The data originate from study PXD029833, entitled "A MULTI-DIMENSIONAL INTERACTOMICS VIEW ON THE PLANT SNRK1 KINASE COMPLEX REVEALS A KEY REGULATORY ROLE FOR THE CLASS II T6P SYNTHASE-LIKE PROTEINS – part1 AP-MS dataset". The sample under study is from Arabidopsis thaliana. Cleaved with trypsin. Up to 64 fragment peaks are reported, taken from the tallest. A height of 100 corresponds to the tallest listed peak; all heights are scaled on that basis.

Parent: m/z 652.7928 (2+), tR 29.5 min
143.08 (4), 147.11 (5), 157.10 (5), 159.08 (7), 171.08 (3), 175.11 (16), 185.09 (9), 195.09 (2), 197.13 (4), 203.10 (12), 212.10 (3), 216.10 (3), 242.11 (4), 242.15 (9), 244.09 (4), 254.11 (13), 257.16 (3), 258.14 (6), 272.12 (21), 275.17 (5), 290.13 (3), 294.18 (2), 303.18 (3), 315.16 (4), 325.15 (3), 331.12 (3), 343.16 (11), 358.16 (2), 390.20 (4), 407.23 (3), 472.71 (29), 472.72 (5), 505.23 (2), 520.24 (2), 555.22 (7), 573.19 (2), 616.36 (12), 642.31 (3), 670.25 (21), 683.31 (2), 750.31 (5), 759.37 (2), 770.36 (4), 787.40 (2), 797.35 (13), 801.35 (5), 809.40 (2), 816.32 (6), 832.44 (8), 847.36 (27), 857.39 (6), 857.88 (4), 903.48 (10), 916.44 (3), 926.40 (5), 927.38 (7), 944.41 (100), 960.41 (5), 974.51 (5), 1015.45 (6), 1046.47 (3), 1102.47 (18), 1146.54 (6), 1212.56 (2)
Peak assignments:
- 147.11: y1 +K
- 275.17: y2 +Q
- 390.20: y3 +D
- 505.23: y4 +D
- 750.31: y6 +NM
- 847.36: y7 +P
- 944.41: y8 +P
- 472.71: y8++
- 1015.45: y9 +A
- 1102.47: y10 +S
- 203.10: b2 +TT
- 290.13: b3 +S
- 257.16: y2-H2O
- 258.14: y2-NH3
- 926.40: y8-H2O
- 927.38: y8-NH3
- 185.09: b2-H2O
- 272.12: b3-H2O
- 343.16: b4-H2O
- 175.11: a2
- 159.08: int(SA)
- 212.10: int(PN)
- 216.10: int(DQ-CO)
- 244.09: int(DQ)
- 555.22: int(PPNMD)
- 573.19: int(PNMDD)
- 670.25: int(PPNMDD)
Call: TTSAPPNMDDQK 99%
Mods: none; Theoretical neutral mass: 1303.5714 Da; Precursor error: -0.3 ppm; Intensity explained: 66%; Bonds covered: 9 of 11; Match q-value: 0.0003; Observed mass: 1303.571 Da